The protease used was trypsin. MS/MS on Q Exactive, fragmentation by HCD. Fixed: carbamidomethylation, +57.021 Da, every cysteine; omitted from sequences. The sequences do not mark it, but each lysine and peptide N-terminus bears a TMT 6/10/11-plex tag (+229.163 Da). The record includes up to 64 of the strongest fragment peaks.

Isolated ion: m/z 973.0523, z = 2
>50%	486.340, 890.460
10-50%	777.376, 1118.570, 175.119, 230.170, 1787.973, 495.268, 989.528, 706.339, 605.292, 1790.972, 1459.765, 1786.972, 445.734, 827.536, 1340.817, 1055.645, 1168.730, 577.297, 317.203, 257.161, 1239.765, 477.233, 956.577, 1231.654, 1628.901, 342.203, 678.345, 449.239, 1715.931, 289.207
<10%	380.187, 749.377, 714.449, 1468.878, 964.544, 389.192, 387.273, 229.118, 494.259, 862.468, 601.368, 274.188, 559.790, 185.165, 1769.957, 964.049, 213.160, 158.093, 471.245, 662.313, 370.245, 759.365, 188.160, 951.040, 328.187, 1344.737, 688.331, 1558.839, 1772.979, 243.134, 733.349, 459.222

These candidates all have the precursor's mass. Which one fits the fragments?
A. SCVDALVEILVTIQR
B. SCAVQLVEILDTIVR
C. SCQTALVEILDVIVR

C
Count the b and y ions that match: 5 for A, 8 for B and 26 for C.

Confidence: 99%
Ion assignments: 486.340 (y4); 890.460 (b6); 777.376 (b5); 1118.570 (b8); 175.119 (y1); 230.170 (tag ion); 989.528 (b7); 706.339 (b4); 605.292 (b3); 1459.765 (b11); 827.536 (y7); 1340.817 (y12); 1055.645 (y9); 1168.730 (y10); 577.297 (a3); 317.203 (b1); 257.161 (y2-NH3); 1239.765 (y11); 477.233 (b2); 956.577 (y8); 1231.654 (b9); 1628.901 (y14); 342.203 (int. LVE); 678.345 (a4); 449.239 (a2); 289.207 (a1); 749.377 (a5); 714.449 (y6); 1468.878 (y13); 964.544 (prec-NH3²⁺); 387.273 (y3); 229.118 (int. VE); 862.468 (a6); 601.368 (y5); 274.188 (y2); 185.165 (int. LV-CO); 964.049 (prec-H2O²⁺); 213.160 (int. LV); 158.093 (y1-NH3); 471.245 (int. EILD); 370.245 (y3-NH3); 759.365 (b5-H2O); 328.187 (int. LDV); 1344.737 (b10); 688.331 (b4-H2O); 1558.839 (b12); 243.134 (int. EI); 459.222 (b2-H2O)